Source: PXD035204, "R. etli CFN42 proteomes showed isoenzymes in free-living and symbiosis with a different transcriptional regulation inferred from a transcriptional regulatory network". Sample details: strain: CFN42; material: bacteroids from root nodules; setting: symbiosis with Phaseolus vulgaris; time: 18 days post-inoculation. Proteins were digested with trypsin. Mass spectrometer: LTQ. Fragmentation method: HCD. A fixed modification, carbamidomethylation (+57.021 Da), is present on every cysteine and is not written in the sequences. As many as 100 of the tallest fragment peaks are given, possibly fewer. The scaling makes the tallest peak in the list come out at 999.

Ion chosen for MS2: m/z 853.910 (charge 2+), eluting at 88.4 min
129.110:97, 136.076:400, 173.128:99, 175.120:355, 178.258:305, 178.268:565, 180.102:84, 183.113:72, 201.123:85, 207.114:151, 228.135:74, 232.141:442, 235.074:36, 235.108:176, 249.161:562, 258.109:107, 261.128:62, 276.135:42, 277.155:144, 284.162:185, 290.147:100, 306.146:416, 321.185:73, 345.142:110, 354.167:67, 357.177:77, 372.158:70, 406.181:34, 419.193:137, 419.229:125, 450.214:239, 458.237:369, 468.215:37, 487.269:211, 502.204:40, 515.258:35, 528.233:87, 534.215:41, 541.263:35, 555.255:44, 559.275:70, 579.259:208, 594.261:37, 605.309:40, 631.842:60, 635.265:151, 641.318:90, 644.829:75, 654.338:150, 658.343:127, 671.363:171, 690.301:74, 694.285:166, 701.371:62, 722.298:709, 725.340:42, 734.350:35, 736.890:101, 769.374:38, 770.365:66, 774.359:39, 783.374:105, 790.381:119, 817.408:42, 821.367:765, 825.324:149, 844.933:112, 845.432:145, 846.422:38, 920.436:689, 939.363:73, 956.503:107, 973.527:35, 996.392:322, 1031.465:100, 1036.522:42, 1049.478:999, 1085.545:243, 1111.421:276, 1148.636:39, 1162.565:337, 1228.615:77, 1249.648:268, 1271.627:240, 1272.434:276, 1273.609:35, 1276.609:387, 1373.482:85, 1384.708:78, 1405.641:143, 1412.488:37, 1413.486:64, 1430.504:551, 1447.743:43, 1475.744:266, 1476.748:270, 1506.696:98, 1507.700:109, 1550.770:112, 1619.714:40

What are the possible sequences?
VTTQ(+0.98)NLEVVSTDEDR
Estimated confidence: 99%
Also possible: -

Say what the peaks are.
173.128 a2; 175.120 y1; 183.113 b2-18; 201.123 b2; 284.162 b3-18; 290.147 y2; 345.142 internal TQ(+0.98)N; 357.177 internal Q(+0.98)NL; 419.193 y3; 528.233 b5-17; 534.215 y4; 635.265 y5; 641.318 b6-17; 658.343 b6; 722.298 y6; 769.374 b7-18; 770.365 b7-17; 821.367 y7; 920.436 y8; 1031.465 y9-18; 1049.478 y9; 1162.565 y10; 1276.609 y11; 1405.641 y12; 1506.696 y13; 1507.700 y13 M+1

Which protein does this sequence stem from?
Large ribosomal subunit protein uL3 (rplC, Q2K9L6), residues 171 to 185.

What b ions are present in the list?
b2 and b6.